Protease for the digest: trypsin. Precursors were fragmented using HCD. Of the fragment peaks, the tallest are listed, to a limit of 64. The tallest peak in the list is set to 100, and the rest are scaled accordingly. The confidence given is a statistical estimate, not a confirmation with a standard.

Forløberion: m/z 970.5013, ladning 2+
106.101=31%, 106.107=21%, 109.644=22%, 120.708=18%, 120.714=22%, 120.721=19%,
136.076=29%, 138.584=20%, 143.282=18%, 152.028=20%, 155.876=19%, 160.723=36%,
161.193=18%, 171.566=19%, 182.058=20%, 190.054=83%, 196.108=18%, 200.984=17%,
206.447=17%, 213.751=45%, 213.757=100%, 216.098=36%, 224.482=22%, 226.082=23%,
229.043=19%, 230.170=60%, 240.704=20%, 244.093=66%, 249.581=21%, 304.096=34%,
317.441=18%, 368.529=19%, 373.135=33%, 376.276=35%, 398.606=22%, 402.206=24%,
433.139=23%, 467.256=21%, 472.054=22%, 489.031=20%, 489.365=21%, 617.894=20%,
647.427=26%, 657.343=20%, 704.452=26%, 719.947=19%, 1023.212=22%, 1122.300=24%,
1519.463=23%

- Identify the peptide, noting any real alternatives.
  1) (ac)-M(ox)NEEYDAIVLGTGLK(tmt) (confidence 0.99)

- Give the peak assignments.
  y1: 376.276
y2: 489.365
y4: 647.427
y5: 704.452
b1: 190.054
b2: 304.096
b3: 433.139
internal-GTG: 216.098
internal-NEE: 373.135
imm. Y: 136.076
cleaved tag: 230.170

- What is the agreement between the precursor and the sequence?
  The mass error is +3.6 ppm, as the calculated m/z is 970.4978.

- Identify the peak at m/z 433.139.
  Identity of m/z 433.139: b3 - the first 3 residues (MNE), charge 1+.

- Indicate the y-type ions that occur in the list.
  y1, y2, y4 and y5.

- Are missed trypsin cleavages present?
  None present.